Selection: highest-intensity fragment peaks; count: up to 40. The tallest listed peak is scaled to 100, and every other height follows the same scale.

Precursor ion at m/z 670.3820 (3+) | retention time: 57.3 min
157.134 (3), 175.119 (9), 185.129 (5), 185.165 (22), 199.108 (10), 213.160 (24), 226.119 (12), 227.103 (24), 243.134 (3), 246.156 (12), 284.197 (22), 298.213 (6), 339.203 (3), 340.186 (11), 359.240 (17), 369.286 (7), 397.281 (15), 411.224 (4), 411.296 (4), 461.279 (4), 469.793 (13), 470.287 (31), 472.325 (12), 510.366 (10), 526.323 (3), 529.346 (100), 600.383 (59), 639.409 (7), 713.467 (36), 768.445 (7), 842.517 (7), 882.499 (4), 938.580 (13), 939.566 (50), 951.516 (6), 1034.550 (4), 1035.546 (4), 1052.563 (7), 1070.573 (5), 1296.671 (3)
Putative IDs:
- VLALLEENSTPQ[Deamidated]LAGILAR, very strong
Elemental formula: C89H153N23O29; Calculated monoisotopic mass: 2008.1205 Da; Mass error: +1.8 ppm; Intensity explained: 91%; Bonds covered: 16 of 18; Protein match: Polyamine deacetylase HDAC10 (HDAC10, Q969S8); Order taken from the database: V1-L2, S9-T10
Fragment assignments:
157.134 (3) [int LA-CO], 175.119 (9) [y1], 185.129 (5) [int LA], 185.165 (22) [a2], 199.108 (10) [int TP], 213.160 (24) [b2], 226.119 (12) [unassigned], 227.103 (24) [int PQ[Deamidated]], 243.134 (3) [int LE], 246.156 (12) [y2], 284.197 (22) [b3], 298.213 (6) [int LAL], 339.203 (3) [unassigned], 340.186 (11) [int PQ[Deamidated]L], 359.240 (17) [y3], 369.286 (7) [a4], 397.281 (15) [b4], 411.224 (4) [int PQ[Deamidated]LA], 411.296 (4) [int LALL], 461.279 (4) [unassigned], 469.793 (13) [unassigned], 470.287 (31) [y9++], 472.325 (12) [y4], 510.366 (10) [b5], 526.323 (3) [unassigned], 529.346 (100) [y5], 600.383 (59) [y6], 639.409 (7) [b6], 713.467 (36) [y7], 768.445 (7) [b7], 842.517 (7) [y8], 882.499 (4) [b8], 938.580 (13) [unassigned], 939.566 (50) [y9], 951.516 (6) [b9-H2O], 1034.550 (4) [unassigned], 1035.546 (4) [unassigned], 1052.563 (7) [b10-H2O], 1070.573 (5) [b10], 1296.671 (3) [b12]

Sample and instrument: This one is from Homo sapiens. Digest: trypsin. Fragmentation method: HCD.